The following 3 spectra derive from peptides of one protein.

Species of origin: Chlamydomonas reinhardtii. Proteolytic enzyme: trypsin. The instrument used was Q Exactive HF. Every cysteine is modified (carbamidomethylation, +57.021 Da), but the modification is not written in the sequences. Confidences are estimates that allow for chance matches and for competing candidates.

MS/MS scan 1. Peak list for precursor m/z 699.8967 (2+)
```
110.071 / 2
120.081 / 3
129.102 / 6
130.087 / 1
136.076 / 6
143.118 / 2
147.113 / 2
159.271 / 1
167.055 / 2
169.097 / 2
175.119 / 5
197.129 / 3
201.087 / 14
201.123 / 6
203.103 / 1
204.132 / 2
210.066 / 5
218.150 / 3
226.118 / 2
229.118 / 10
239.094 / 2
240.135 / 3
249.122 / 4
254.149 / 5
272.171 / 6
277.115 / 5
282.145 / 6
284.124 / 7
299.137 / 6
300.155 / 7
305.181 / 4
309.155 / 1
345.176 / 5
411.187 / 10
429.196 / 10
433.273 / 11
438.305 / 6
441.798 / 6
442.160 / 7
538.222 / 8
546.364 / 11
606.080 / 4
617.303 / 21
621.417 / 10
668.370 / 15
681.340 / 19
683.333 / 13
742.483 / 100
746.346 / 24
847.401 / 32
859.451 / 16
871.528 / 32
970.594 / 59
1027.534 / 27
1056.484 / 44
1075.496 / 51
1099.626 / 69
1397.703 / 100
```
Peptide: EAVEVEPVLKGTK 0.99
Peak identities:
m/z 129.102: y1-H2O
m/z 130.087: y1-NH3
m/z 147.113: y1
m/z 201.087: b2
m/z 282.145: b3-H2O
m/z 300.155: b3
m/z 305.181: y3
m/z 411.187: b4-H2O
m/z 429.196: b4
m/z 433.273: y4
m/z 438.305: internal-PVLK
m/z 546.364: y5
m/z 742.483: y7
m/z 871.528: y8
m/z 970.594: y9
m/z 1099.626: y10

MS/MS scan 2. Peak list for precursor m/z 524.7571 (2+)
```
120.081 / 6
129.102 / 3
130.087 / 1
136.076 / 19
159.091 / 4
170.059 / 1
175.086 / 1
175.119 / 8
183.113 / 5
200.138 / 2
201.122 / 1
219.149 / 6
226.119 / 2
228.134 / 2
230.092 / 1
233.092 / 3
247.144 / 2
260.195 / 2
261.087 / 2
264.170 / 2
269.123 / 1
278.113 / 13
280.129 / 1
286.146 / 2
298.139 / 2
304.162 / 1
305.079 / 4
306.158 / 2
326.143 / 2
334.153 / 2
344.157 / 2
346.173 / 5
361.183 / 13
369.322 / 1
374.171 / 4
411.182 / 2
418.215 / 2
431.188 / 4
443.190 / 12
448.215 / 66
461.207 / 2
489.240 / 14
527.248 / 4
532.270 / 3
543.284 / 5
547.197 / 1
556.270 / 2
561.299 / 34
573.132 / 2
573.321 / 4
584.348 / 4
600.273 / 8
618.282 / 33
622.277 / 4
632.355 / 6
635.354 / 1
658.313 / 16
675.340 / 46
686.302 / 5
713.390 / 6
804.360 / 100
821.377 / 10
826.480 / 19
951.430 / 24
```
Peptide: [Gln->pyro-Glu]-QVYNISGER 0.99
Peak identities:
m/z 136.076: imm(Y)
m/z 175.119: y1
m/z 183.113: a2
m/z 200.138: internal-NI-CO
m/z 201.122: internal-IS
m/z 228.134: internal-NI
m/z 278.113: internal-YN
m/z 304.162: y2
m/z 344.157: y3-NH3
m/z 346.173: a3
m/z 361.183: y3
m/z 374.171: b3
m/z 431.188: y4-NH3
m/z 448.215: y4
m/z 543.284: y5-H2O
m/z 561.299: y5
m/z 658.313: y6-NH3
m/z 675.340: y6
m/z 821.377: y7-NH3

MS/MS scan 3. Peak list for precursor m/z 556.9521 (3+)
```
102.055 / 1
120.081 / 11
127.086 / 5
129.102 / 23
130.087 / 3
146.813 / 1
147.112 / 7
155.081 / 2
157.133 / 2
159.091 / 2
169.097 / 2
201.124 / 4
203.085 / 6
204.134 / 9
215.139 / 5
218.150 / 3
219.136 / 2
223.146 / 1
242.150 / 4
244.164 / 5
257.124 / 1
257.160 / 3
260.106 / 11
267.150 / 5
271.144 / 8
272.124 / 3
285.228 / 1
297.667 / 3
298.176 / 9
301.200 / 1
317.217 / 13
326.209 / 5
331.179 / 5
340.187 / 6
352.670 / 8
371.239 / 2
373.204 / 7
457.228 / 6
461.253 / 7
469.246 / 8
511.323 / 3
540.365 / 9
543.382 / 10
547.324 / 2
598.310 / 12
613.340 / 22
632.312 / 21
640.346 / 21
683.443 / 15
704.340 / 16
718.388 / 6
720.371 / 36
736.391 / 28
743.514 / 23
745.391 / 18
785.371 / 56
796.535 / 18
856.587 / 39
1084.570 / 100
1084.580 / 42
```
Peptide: AMGVPEPELIHYNAK 0.99
Peak identities:
m/z 102.055: imm(E)
m/z 129.102: y1-H2O
m/z 130.087: y1-NH3
m/z 147.112: y1
m/z 201.124: y2-NH3
m/z 203.085: b2
m/z 218.150: y2
m/z 260.106: b3
m/z 373.204: y6²⁺
m/z 598.310: y10-H2O²⁺
m/z 632.312: y5
m/z 745.391: y6
m/z 1084.580: y9
Further peaks fit a co-eluting peptide: KQLTVLLLGK [z=2] - y2 204.134, b2 257.160, y3 317.217, y5 543.382, b6 683.443, y8 856.587

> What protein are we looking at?
38 kDa ribosome-associated protein (Rap38, Q6Y682).

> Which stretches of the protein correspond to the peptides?
EAVEVEPVLKGTK (146-158), QVYNISGER (275-283), AMGVPEPELIHYNAK (297-311).

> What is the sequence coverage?
In residues: 37 of 401, or 9%.